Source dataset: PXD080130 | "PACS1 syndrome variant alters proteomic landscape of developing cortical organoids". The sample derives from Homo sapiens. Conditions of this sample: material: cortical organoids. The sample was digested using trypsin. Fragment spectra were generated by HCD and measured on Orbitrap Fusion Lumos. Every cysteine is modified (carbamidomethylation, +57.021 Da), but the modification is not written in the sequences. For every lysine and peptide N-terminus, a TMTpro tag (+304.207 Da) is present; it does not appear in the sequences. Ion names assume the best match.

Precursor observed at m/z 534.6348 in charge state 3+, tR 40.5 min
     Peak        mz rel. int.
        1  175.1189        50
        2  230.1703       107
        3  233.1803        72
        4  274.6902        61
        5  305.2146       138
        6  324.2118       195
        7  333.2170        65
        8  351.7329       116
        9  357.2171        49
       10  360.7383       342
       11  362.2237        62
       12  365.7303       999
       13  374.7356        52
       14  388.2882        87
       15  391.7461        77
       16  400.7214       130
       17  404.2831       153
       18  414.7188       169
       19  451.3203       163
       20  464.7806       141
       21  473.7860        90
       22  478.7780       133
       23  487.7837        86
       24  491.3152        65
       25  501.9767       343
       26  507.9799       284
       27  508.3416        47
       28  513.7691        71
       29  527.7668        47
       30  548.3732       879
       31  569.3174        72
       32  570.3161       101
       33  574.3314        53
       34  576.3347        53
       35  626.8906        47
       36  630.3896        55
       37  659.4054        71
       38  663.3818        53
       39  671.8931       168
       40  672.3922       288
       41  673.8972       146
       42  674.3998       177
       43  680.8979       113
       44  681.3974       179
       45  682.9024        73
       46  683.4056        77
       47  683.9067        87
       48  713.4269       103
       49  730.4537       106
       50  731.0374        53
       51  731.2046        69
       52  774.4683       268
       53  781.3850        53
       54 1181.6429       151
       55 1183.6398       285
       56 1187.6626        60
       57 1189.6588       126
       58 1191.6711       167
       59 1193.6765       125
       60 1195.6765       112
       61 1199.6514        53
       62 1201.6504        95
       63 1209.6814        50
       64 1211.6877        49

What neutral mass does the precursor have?
The m/z less the proton mass (1.00728), all multiplied by 3, is 1600.883 Da.

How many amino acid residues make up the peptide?
8 residues in total.

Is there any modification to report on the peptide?
Yes, this peptide carries phosphorylation on T4.

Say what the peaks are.
451.3203 -> y1 +K, 548.3732 -> y2 +P, 274.6902 -> y2++, 774.4683 -> y4 +PE, 404.2831 -> b1 +V, 491.3152 -> b2 +S, 324.2118 -> b3++ +R, 414.7188 -> b4++ +T[+79.9663], 527.7668 -> b6++ +PE, 659.4054 -> y3-H2O, 630.3896 -> b3-NH3, 730.4537 -> b4-H3PO4, 365.7303 -> b4-H3PO4++, 478.7780 -> b6-H3PO4++, 501.9767 -> precursor-H3PO4+++, 305.2146 -> intact tag

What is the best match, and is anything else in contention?
VSRT[+79.9663]PEPK
Estimated confidence: near certain, 99%
Competing matches: none found

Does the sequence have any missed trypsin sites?
1 found, after R3.

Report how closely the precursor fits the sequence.
theoretical_mz=534.6351; error=-0.6 ppm.

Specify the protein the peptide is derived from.
Serine/arginine repetitive matrix protein 1 (SRRM1, Q8IYB3), residues 724 to 731.